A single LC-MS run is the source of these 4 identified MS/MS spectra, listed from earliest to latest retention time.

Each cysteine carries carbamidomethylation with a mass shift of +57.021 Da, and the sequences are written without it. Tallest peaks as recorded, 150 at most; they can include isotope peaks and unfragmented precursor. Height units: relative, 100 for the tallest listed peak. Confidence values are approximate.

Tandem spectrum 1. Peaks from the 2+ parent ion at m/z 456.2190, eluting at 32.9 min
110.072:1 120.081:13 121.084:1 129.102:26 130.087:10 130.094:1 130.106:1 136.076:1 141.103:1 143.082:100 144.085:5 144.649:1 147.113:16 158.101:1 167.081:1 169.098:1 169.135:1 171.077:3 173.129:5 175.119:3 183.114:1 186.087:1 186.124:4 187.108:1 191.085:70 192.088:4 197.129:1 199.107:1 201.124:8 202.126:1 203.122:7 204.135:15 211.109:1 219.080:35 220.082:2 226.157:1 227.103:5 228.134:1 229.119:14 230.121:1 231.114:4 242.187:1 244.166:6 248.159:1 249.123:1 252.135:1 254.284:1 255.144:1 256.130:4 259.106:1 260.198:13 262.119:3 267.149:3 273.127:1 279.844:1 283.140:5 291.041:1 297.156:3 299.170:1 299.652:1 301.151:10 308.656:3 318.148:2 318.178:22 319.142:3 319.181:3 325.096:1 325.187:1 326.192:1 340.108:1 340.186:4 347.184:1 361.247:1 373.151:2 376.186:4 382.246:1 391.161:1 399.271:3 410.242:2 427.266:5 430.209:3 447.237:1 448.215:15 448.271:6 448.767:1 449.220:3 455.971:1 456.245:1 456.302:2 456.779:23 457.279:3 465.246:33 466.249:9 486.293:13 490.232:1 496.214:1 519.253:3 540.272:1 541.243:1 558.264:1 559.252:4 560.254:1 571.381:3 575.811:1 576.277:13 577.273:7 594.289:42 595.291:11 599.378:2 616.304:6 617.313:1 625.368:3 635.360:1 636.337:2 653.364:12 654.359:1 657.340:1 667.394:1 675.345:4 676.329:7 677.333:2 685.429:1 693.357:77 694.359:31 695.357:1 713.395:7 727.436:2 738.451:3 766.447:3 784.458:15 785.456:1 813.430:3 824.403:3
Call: SMVEFNGK (confident)
Elemental formula: C39H62N10O13S
Peaks accounted for:
| m/z | ion |
|---|---|
| 693.357 | y6 |
| 191.085 | a2 |
| 594.289 | y5 |
| 219.080 | b2 |
| 465.246 | y4 |
| 694.359 | y6 M+1 |
| 129.102 | y1-H2O |
| 318.178 | y3 |
| 147.113 | y1 |
| 204.135 | y2 |
| 448.215 | y4-NH3 |
| 229.119 | int. VE |
| 576.277 | y5-H2O |
| 120.081 | F immonium |
| 595.291 | y5 M+1 |
| 301.151 | y3-NH3 |
| 130.087 | y1-NH3 |
| 466.249 | y4 M+1 |
| 201.124 | int. VE-CO |
| 203.122 | int. MV-CO |
| 676.329 | y6-NH3 |
| 186.124 | y2-H2O |
| 192.088 | a2 M+1 |
| 675.345 | y6-H2O |
| 231.114 | int. MV |
| 376.186 | int. VEF |
| 262.119 | int. FN |
| 449.220 | y4-NH3 M+1 |
| 319.181 | y3 M+1 |
| 319.142 | int. FNG |
| 824.403 | y7 |
| 318.148 | b3 |
| 220.082 | b2 M+1 |
| 373.151 | int. EFN-H2O |
| 677.333 | y6-NH3 M+1 |
| 447.237 | y4-H2O |
| 695.357 | y6 M+2 |
| 347.184 | y6++ |
| 490.232 | int. VEFN |
| 230.121 | int. VE M+1 |
| 130.106 | y1-H2O M+1 |
| 391.161 | int. EFN |
| 211.109 | int. VE-H2O |
| 187.108 | y2-NH3 |
| 121.084 | F immonium M+1 |
| 202.126 | int. VE-CO M+1 |

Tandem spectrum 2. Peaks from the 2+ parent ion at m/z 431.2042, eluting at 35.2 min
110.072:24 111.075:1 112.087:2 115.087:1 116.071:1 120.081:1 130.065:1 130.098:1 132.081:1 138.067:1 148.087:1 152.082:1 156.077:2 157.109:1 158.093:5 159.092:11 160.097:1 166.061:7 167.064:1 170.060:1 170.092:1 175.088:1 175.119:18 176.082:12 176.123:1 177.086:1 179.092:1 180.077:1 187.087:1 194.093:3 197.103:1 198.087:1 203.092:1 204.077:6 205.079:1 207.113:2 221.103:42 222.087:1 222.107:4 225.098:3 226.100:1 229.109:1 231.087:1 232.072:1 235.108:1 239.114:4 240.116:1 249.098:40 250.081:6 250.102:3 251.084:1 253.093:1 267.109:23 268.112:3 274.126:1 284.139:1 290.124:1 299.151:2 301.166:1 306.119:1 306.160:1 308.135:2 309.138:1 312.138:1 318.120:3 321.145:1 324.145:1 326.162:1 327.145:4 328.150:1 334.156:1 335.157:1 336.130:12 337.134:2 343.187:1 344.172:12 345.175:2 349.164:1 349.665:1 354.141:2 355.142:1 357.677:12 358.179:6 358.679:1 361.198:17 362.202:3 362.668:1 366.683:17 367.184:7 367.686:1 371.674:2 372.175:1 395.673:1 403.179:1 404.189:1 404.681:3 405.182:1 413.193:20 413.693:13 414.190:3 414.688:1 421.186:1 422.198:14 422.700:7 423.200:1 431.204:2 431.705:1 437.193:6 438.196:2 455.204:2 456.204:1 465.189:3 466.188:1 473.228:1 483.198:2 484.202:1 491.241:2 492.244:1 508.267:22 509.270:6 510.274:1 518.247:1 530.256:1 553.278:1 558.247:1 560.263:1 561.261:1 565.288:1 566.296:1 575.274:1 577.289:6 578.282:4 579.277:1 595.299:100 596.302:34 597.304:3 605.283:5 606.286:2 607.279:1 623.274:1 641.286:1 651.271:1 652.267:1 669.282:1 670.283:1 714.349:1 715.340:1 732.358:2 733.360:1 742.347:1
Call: EHSFWR (confident)
Elemental formula: C40H52N12O10
Peaks accounted for:
| m/z | ion |
|---|---|
| 595.299 | y4 |
| 249.098 | b2-H2O |
| 596.302 | y4 M+1 |
| 110.072 | H immonium |
| 267.109 | b2 |
| 508.267 | y3 |
| 175.119 | y1 |
| 361.198 | y2 |
| 366.683 | y5++ |
| 422.198 | precursor-H2O++ |
| 336.130 | b3-H2O |
| 344.172 | y2-NH3 |
| 357.677 | y5-H2O++ |
| 159.092 | W immonium |
| 367.184 | y5++ M+1 |
| 422.700 | precursor-H2O++ M+1 |
| 509.270 | y3 M+1 |
| 577.289 | y4-H2O |
| 358.179 | y5-H2O++ M+1 |
| 158.093 | y1-NH3 |
| 239.114 | a2 |
| 250.102 | b2-H2O M+1 |
| 597.304 | y4 M+2 |
| 362.202 | y2 M+1 |
| 225.098 | int. HS |
| 268.112 | b2 M+1 |
| 337.134 | b3-H2O M+1 |
| 207.113 | int. SF-CO |
| 483.198 | b4-H2O |
| 345.175 | y2-NH3 M+1 |
| 431.204 | precursor++ |
| 491.241 | y3-NH3 |
| 732.358 | y5 |
| 354.141 | b3 |
| 112.087 | R-NH3 immonium |
| 334.156 | int. FW |
| 423.200 | precursor-H2O++ M+2 |
| 306.160 | int. FW-CO |
| 235.108 | int. SF |
| 733.360 | y5 M+1 |
| 111.075 | H immonium M+1 |
| 176.123 | y1 M+1 |
| 120.081 | F immonium |
| 367.686 | y5++ M+2 |
| 421.186 | int. SFW |
| 160.097 | W immonium M+1 |
| 431.705 | precursor++ M+1 |
| 358.679 | y5-H2O++ M+2 |
| 157.109 | y1-H2O |
| 484.202 | b4-H2O M+1 |
| 197.103 | int. HS-CO |
| 510.274 | y3 M+2 |
| 240.116 | a2 M+1 |
| 492.244 | y3-NH3 M+1 |
| 714.349 | y5-H2O |
| 669.282 | b5-H2O |
| 343.187 | y2-H2O |
| 558.247 | int. HSFW |
| 335.157 | int. FW M+1 |
| 355.142 | b3 M+1 |
| 226.100 | int. HS M+1 |
| 403.179 | int. SFW-H2O |

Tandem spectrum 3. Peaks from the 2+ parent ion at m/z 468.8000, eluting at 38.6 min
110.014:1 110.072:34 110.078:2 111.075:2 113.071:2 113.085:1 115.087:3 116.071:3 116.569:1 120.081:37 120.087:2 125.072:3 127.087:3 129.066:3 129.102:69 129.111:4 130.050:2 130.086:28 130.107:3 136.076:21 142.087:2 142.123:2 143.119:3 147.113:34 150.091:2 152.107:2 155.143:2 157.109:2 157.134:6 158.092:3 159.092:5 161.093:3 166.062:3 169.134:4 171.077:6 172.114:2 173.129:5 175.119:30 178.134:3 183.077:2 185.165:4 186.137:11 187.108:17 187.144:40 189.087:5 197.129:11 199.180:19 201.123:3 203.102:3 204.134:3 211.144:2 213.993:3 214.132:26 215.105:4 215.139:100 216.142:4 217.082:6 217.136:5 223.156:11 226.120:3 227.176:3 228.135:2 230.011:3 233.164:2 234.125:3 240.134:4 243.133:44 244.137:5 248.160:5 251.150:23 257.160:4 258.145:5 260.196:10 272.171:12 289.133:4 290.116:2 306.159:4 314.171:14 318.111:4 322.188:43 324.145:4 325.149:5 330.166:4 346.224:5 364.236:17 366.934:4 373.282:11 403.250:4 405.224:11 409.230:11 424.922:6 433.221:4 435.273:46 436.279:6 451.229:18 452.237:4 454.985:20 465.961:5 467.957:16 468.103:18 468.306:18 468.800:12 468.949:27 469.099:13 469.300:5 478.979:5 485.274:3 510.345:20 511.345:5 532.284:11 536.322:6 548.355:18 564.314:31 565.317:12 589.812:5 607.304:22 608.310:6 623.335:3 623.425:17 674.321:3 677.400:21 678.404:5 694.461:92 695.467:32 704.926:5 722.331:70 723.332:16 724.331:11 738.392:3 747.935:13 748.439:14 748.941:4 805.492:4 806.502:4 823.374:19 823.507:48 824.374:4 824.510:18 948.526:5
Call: LEAIHIIK (confident)
Elemental formula: C44H77N11O11
Peaks accounted for:
| m/z | ion |
|---|---|
| 215.139 | a2 |
| 694.461 | y6 |
| 129.102 | y1-H2O |
| 823.507 | y7 |
| 435.273 | int. AIHI |
| 243.133 | b2 |
| 322.188 | int. AIH |
| 110.072 | H immonium |
| 147.113 | y1 |
| 695.467 | y6 M+1 |
| 564.314 | b5 |
| 130.086 | y1-NH3 |
| 677.400 | b6 |
| 510.345 | y4 |
| 451.229 | int. EAIH |
| 824.510 | y7 M+1 |
| 364.236 | int. IHI |
| 623.425 | y5 |
| 314.171 | b3 |
| 565.317 | b5 M+1 |
| 468.800 | precursor++ |
| 373.282 | y3 |
| 260.196 | y2 |
| 436.279 | int. AIHI M+1 |
| 536.322 | a5 |
| 469.300 | precursor++ M+1 |
| 678.404 | b6 M+1 |
| 244.137 | b2 M+1 |
| 511.345 | y4 M+1 |
| 216.142 | a2 M+1 |
| 805.492 | y7-H2O |
| 403.250 | y7-H2O++ |
| 452.237 | int. EAIH M+1 |
| 806.502 | y7-H2O M+1 |
| 111.075 | H immonium M+1 |

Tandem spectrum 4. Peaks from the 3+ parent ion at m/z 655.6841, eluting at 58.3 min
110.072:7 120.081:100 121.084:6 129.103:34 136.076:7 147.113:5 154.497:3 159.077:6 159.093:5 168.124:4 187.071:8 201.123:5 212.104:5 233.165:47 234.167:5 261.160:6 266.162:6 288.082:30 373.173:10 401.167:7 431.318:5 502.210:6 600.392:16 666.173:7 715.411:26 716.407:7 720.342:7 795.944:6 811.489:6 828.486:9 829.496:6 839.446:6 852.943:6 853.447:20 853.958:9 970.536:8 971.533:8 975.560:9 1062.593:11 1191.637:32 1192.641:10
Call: FIDGDLIESFLDISRPK (confident)
Elemental formula: C90H141N21O28
Peaks accounted for:
| m/z | ion |
|---|---|
| 120.081 | F immonium |
| 233.165 | a2 |
| 129.103 | y1-H2O |
| 1191.637 | y10 |
| 288.082 | int. DGD |
| 715.411 | y6 |
| 1062.593 | y9 |
| 1192.641 | y10 M+1 |
| 975.560 | y8 |
| 828.486 | y7 |
| 401.167 | int. IDGD |
| 716.407 | y6 M+1 |
| 852.943 | y15++ |
| 829.496 | y7 M+1 |
| 121.084 | F immonium M+1 |
| 261.160 | b2 |
| 201.123 | int. IS |
| 234.167 | a2 M+1 |
| 147.113 | y1 |

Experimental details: The sample originates from Homo sapiens. Fragmentation: HCD.